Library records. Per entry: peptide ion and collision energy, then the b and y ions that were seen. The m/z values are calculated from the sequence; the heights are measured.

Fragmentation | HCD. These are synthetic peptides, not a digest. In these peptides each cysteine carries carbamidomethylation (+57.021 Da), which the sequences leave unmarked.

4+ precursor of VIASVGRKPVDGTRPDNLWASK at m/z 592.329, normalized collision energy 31
147.113;3 [y1]
213.160;12 [b2]
234.145;5 [y2]
284.197;2 [b3]
305.182;2 [y3]
491.261;1 [y4]
519.267;1 [y14^3]
550.309;1 [b16^3]
588.323;1 [b17^3]
622.823;11 [y11^2]
633.006;4 [y17^3]
666.029;4 [y18^3]
680.336;2 [y12^2]
695.040;17 [y19^3]
711.724;1 [b20^3]
718.719;100 [y20^3]
729.870;1 [y13^2]
756.413;13 [y21^3]
778.397;1 [y14^2]
930.468;1 [y8]
938.524;1 [b18^2]

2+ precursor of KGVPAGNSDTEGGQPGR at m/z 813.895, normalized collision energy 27
175.119;2 [y1]
186.124;4 [b2]
285.192;44 [b3]
329.193;17 [y3]
382.245;3 [b4]
453.282;4 [b5]
510.303;3 [b6]
571.295;14 [y6]
624.346;3 [b7]
671.803;100 [y14^2]
721.337;11 [y15^2]
749.848;7 [y16^2]
801.385;22 [y8]
826.405;12 [b9]
1003.444;6 [y10]
1056.496;6 [b11]
1117.487;5 [y11]
1174.508;11 [y12]
1245.545;5 [y13]
1298.597;6 [b14]
1342.598;40 [y14]

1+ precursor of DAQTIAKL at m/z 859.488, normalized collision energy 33
187.071;17 [b2]
260.197;36 [y2]
315.130;47 [b3]
331.234;23 [y3]
416.178;100 [b4]
444.318;13 [y4]
529.262;8 [b5]
545.366;10 [y5]
600.299;9 [b6]

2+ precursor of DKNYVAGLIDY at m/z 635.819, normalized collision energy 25
182.081;45 [y1]
244.129;5 [b2]
297.108;100 [y2]
346.174;1 [b6^2]
358.172;3 [b3]
374.685;2 [b7^2]
410.192;21 [y3]
431.227;10 [b8^2]
487.769;3 [b9^2]
521.235;9 [b4]
523.276;3 [y4]
545.282;5 [b10^2]
580.298;8 [y5]
620.304;30 [b5]
651.335;19 [y6]
691.341;22 [b6]
748.362;12 [b7]
750.403;4 [y7]
861.446;55 [b8]
913.467;1 [y8]
974.531;52 [b9]
1027.510;1 [y9]
1089.557;31 [b10]

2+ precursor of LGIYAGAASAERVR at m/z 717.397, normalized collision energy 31
171.113;1 [b2]
175.119;1 [y1]
274.187;1 [y2]
284.197;1 [b3]
430.288;1 [y3]
447.260;1 [b4]
458.752;1 [y9^2]
494.270;1 [y10^2]
518.297;1 [b5]
575.802;1 [y11^2]
630.368;1 [y5]
632.344;1 [y12^2]
660.855;1 [y13^2]
717.393;100 [b8]
717.400;100 [y6]
788.437;1 [y7]
859.474;1 [y8]
916.496;1 [y9]
987.533;1 [y10]
1150.596;1 [y11]
1160.606;1 [b12]
1259.674;1 [b13]

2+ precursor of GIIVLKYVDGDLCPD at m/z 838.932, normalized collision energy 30
171.113;2 [b2]
231.098;100 [y2]
284.197;10 [b3]
383.265;8 [b4]
391.128;12 [y3]
496.349;6 [b5]
624.444;2 [b6]
787.508;6 [b7]
886.576;4 [b8]
1001.603;3 [b9]
1173.651;7 [b11]
1286.735;3 [b12]
1446.766;6 [b13]

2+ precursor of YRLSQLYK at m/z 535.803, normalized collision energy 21
147.113;60 [y1]
310.176;44 [y2]
320.172;11 [b2]
381.219;6 [b6^2]
423.260;5 [y3]
462.751;15 [b7^2]
648.346;19 [b5]
751.435;18 [y6]
761.430;88 [b6]
924.494;100 [b7]

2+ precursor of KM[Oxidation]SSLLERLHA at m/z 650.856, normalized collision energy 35
227.114;33 [y2]
276.138;11 [b2]
282.147;4 [b5^2]
340.198;9 [y3]
426.259;3 [y7^2]
469.775;3 [y8^2]
481.260;5 [b8^2]
496.299;24 [y4]
513.291;8 [y9^2]
586.808;7 [y10^2]
606.332;12 [b10^2]
625.342;26 [y5]
738.426;46 [y6]
851.510;27 [y7]
938.542;34 [y8]
961.514;4 [b8]
1025.574;100 [y9]
1172.609;18 [y10]

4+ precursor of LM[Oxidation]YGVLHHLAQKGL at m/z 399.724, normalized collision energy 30
132.102;37 [y1]
159.113;7 [y3^2]
189.123;28 [y2]
261.127;46 [b2]
315.203;4 [y6^2]
317.218;71 [y3]
339.538;15 [y9^3]
383.732;68 [y7^2]
424.190;10 [b3]
445.277;28 [y4]
445.923;9 [y12^3]
452.262;96 [y8^2]
481.212;32 [b4]
484.245;12 [b8^2]
494.934;9 [y13^3]
508.804;52 [y9^2]
516.314;63 [y5]
558.338;19 [y10^2]
580.280;16 [b5]
586.849;100 [y11^2]
629.398;49 [y6]
668.380;27 [y12^2]
766.457;60 [y7]
830.423;9 [b7]
903.516;7 [y8]

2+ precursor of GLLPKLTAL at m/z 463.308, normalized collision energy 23
132.102;13 [y1]
171.113;17 [b2]
203.139;4 [y2]
284.197;20 [b3]
321.713;12 [y6^2]
378.255;19 [y7^2]
642.419;100 [y6]
723.476;4 [b7]
755.503;13 [y7]
794.513;9 [b8]

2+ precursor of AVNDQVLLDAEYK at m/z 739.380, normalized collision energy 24
147.113;6 [y1]
171.113;28 [b2]
285.156;15 [b3]
310.176;16 [y2]
400.183;15 [b4]
426.229;1 [y7^2]
439.219;7 [y3]
510.256;15 [y4]
528.241;19 [b5]
539.793;3 [y9^2]
597.306;1 [y10^2]
625.283;40 [y5]
627.310;24 [b6]
654.328;21 [y11^2]
703.862;4 [y12^2]
738.367;49 [y6]
740.394;9 [b7]
851.451;100 [y7]
853.478;6 [b8]
950.519;53 [y8]
968.505;3 [b9]
1039.542;2 [b10]
1078.578;20 [y9]
1168.584;3 [b11]
1193.605;25 [y10]
1307.648;37 [y11]
1331.648;1 [b12]